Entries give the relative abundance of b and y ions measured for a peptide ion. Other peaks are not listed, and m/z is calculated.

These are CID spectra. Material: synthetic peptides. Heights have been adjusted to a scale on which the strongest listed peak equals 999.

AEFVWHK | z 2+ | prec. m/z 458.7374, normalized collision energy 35
(147.113) 40 <y1+>, (201.087) 320 <b2+>, (284.172) 50 <y2+>, (285.163) 10 <y4++>, (348.155) 190 <b3+>,
(358.698) 519 <y5++>, (385.685) 10 <b6++>, (423.219) 110 <y6++>, (447.224) 70 <b4+>, (470.251) 260 <y3+>,
(569.319) 310 <y4+>, (633.303) 30 <b5+>, (716.388) 999 <y5+>, (770.362) 150 <b6+>, (845.430) 20 <y6+>

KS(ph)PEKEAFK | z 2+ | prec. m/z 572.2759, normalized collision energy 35
(247.634) 20 <y4++>, (294.181) 100 <y2+>, (296.101) 280 <b2+>, (311.682) 60 <y5++>, (325.649) 30 <b5++>,
(365.218) 270 <y3+>, (376.203) 90 <y6++>, (390.170) 40 <b6++>, (393.153) 20 <b3+>, (424.729) 150 <y7++>,
(425.689) 200 <b7++>, (494.261) 250 <y4+>, (499.223) 190 <b8++>, (508.228) 649 <y8++>, (522.196) 180 <b4+>,
(622.356) 200 <y5+>, (650.291) 70 <b5+>, (751.398) 70 <y6+>, (779.333) 70 <b6+>, (848.451) 999 <y7+>,
(850.371) 90 <b7+>, (997.439) 230 <b8+>, (1015.450) 230 <y8+>

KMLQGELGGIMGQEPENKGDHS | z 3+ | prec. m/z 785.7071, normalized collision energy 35
(243.109) 30 <y2+>, (358.136) 10 <y3+>, (373.227) 30 <b3+>, (393.672) 10 <y7++>, (415.157) 60 <y4+>,
(429.231) 30 <b8++>, (442.199) 250 <y8++>, (501.285) 40 <b4+>, (506.720) 40 <y9++>, (514.284) 50 <b10++>,
(543.252) 70 <y5+>, (558.307) 10 <b5+>, (570.749) 50 <y10++>, (579.804) 40 <b11++>, (599.260) 90 <y11++>,
(608.315) 40 <b12++>, (657.295) 140 <y6+>, (664.780) 240 <y12++>, (672.344) 110 <b13++>, (687.349) 70 <b6+>,
(721.322) 50 <y13++>, (736.865) 370 <b14++>, (749.833) 70 <y14++>, (778.344) 120 <y15++>, (800.433) 80 <b7+>,
(834.886) 140 <y16++>, (849.913) 30 <b16++>, (857.455) 50 <b8+>, (883.390) 999 <y8+>, (899.407) 100 <y17++>,
(906.935) 30 <b17++>, (914.476) 180 <b9+>, (927.918) 450 <y18++>, (970.982) 40 <b18++>, (991.947) 180 <y19++>,
(999.493) 60 <b19++>, (1012.433) 170 <y9+>, (1027.560) 490 <b10+>, (1048.489) 659 <y20++>, (1057.006) 659 <b20++>,
(1114.010) 749 <y21++>, (1125.536) 20 <b21++>, (1140.492) 40 <y10+>, (1158.601) 260 <b11+>, (1197.513) 180 <y11+>,
(1215.622) 80 <b12+>, (1328.554) 90 <y12+>, (1343.681) 60 <b13+>, (1441.638) 10 <y13+>, (1472.724) 170 <b14+>,
(1498.659) 10 <y14+>, (1698.819) 10 <b16+>

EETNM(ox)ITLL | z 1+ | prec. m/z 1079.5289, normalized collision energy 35
(459.318) 20 <y4+>, (474.183) 50 <b4+>, (606.353) 30 <y5+>, (621.218) 60 <b5+>, (720.396) 30 <y6+>,
(734.303) 220 <b6+>, (821.444) 50 <y7+>, (835.350) 190 <b7+>, (948.434) 999 <b8+>

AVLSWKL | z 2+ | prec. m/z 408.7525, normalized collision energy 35
(132.102) 50 <y1+>, (171.113) 310 <b2+>, (260.197) 20 <y2+>, (284.197) 120 <b3+>, (323.700) 180 <y5++>,
(343.205) 100 <b6++>, (371.229) 50 <b4+>, (373.234) 10 <y6++>, (446.276) 80 <y3+>, (533.308) 340 <y4+>,
(557.308) 40 <b5+>, (646.392) 999 <y5+>, (685.403) 150 <b6+>

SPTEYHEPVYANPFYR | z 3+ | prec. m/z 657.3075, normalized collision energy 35
(243.129) 40 <y3++>, (286.140) 30 <b3+>, (291.655) 180 <y4++>, (338.182) 60 <y2+>, (348.677) 90 <y5++>,
(358.156) 20 <b6++>, (384.195) 130 <y6++>, (415.182) 90 <b4+>, (422.677) 40 <b7++>, (465.727) 100 <y7++>,
(471.204) 120 <b8++>, (485.251) 120 <y3+>, (515.261) 170 <y8++>, (520.738) 150 <b9++>, (563.788) 270 <y9++>,
(578.246) 60 <b5+>, (582.303) 999 <y4+>, (602.269) 350 <b10++>, (628.309) 280 <y10++>, (637.788) 460 <b11++>,
(694.810) 180 <b12++>, (696.346) 490 <y5+>, (715.305) 70 <b6+>, (743.336) 40 <b13++>, (767.383) 320 <y6+>,
(778.370) 210 <y12++>, (816.870) 40 <b14++>, (842.891) 70 <y13++>, (844.347) 190 <b7+>, (893.415) 260 <y14++>,
(898.402) 60 <b15++>, (930.447) 270 <y7+>, (941.400) 90 <b8+>, (1029.515) 30 <y8+>, (1040.468) 190 <b9+>,
(1126.568) 30 <y9+>, (1203.532) 40 <b10+>, (1274.569) 30 <b11+>, (1388.612) 20 <b12+>

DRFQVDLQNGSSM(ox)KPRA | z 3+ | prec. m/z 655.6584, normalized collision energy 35
(236.156) 29 <y4++>, (272.135) 57 <b2+>, (323.669) 29 <b5++>, (343.209) 314 <y3+>, (353.189) 57 <y6++>,
(381.182) 57 <b6++>, (396.705) 86 <y7++>, (419.204) 29 <b3+>, (425.216) 86 <y8++>, (437.725) 57 <b7++>,
(471.304) 114 <y4+>, (482.237) 143 <y9++>, (501.754) 86 <b8++>, (546.267) 171 <y10++>, (547.262) 143 <b4+>,
(558.775) 29 <b9++>, (587.286) 285 <b10++>, (602.809) 542 <y11++>, (618.339) 200 <y5+>, (630.802) 86 <b11++>,
(646.331) 999 <b5+>, (705.371) 114 <y6+>, (709.856) 86 <y13++>, (747.836) 57 <b13++>, (761.358) 685 <b6+>,
(773.886) 29 <y14++>, (792.403) 171 <y7+>, (811.883) 57 <b14++>, (847.420) 114 <y15++>, (849.425) 171 <y8+>,
(860.410) 29 <b15++>, (874.442) 257 <b7+>, (938.460) 257 <b16++>, (963.468) 285 <y9+>, (1002.500) 171 <b8+>,
(1091.526) 57 <y10+>, (1116.543) 57 <b9+>

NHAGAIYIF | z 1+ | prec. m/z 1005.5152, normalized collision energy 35
(323.146) 30 <b3+>, (380.168) 20 <b4+>, (451.205) 130 <b5+>, (564.289) 310 <b6+>, (727.352) 500 <b7+>,
(754.413) 40 <y7+>, (840.436) 999 <b8+>, (891.472) 30 <y8+>

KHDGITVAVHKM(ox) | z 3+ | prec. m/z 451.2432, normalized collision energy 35
(147.578) 11 <y2++>, (166.053) 98 <y1+>, (216.107) 22 <y3++>, (265.641) 43 <y4++>, (266.161) 43 <b2+>,
(294.148) 65 <y2+>, (301.160) 98 <y5++>, (326.674) 33 <b6++>, (350.694) 76 <y6++>, (376.208) 98 <b7++>,
(381.188) 43 <b3+>, (401.218) 250 <y7++>, (411.727) 185 <b8++>, (431.207) 391 <y3+>, (438.210) 54 <b4+>,
(461.261) 22 <b9++>, (486.271) 54 <y9++>, (529.791) 109 <b10++>, (530.276) 293 <y4+>, (543.784) 261 <y10++>,
(551.294) 65 <b5+>, (593.838) 185 <b11++>, (601.313) 391 <y5+>, (612.314) 999 <y11++>, (652.341) 54 <b6+>,
(700.381) 33 <y6+>, (751.410) 33 <b7+>, (801.429) 33 <y7+>, (822.447) 11 <b8+>, (971.534) 22 <y9+>

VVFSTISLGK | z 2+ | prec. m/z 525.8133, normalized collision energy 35
(199.144) 340 <b2+>, (204.134) 20 <y2+>, (317.218) 30 <y3+>, (346.213) 60 <b3+>, (404.250) 100 <y4+>,
(426.745) 180 <y8++>, (433.245) 30 <b4+>, (476.279) 10 <y9++>, (517.334) 110 <y5+>, (534.292) 10 <b5+>,
(618.382) 90 <y6+>, (647.376) 40 <b6+>, (705.414) 210 <y7+>, (734.408) 10 <b7+>, (852.483) 999 <y8+>,
(951.551) 30 <y9+>

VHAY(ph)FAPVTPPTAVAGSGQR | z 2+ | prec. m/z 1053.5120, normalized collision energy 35
(308.172) 20 <b3+>, (360.199) 20 <y3+>, (504.252) 30 <y5+>, (551.201) 90 <b4+>, (571.302) 30 <y12++>,
(575.290) 70 <y6+>, (582.268) 10 <b10++>, (630.794) 20 <b11++>, (669.362) 10 <y14++>, (674.358) 50 <y7+>,
(681.318) 30 <b12++>, (698.270) 210 <b5+>, (704.881) 60 <y15++>, (716.837) 40 <b13++>, (745.395) 70 <y8+>,
(766.371) 20 <b14++>, (769.307) 809 <b6+>, (778.415) 20 <y16++>, (801.889) 20 <b15++>, (830.400) 70 <b16++>,
(846.443) 40 <y9+>, (866.360) 60 <b7+>, (873.916) 70 <b17++>, (899.930) 10 <y17++>, (902.427) 70 <b18++>,
(935.448) 50 <y18++>, (943.496) 110 <y10+>, (965.428) 410 <b8+>, (966.456) 50 <b19++>, (1003.978) 799 <y19++>,
(1040.548) 919 <y11+>, (1066.476) 110 <b9+>, (1141.596) 509 <y12+>, (1163.529) 20 <b10+>, (1240.664) 30 <y13+>,
(1260.581) 30 <b11+>, (1337.717) 999 <y14+>, (1361.629) 20 <b12+>, (1408.754) 200 <y15+>, (1531.734) 120 <b14+>,
(1555.823) 100 <y16+>, (1602.772) 80 <b15+>, (1659.793) 30 <b16+>, (1746.825) 30 <b17+>, (1798.852) 30 <y17+>,
(1869.890) 50 <y18+>, (1931.905) 20 <b19+>

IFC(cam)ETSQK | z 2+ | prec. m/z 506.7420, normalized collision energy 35
(261.160) 200 <b2+>, (275.171) 20 <y2+>, (362.203) 50 <y3+>, (376.666) 130 <y6++>, (421.190) 100 <b3+>,
(450.200) 260 <y7++>, (463.251) 60 <y4+>, (550.233) 20 <b4+>, (592.294) 140 <y5+>, (651.281) 20 <b5+>,
(738.313) 20 <b6+>, (752.324) 999 <y6+>, (866.371) 40 <b7+>, (899.393) 130 <y7+>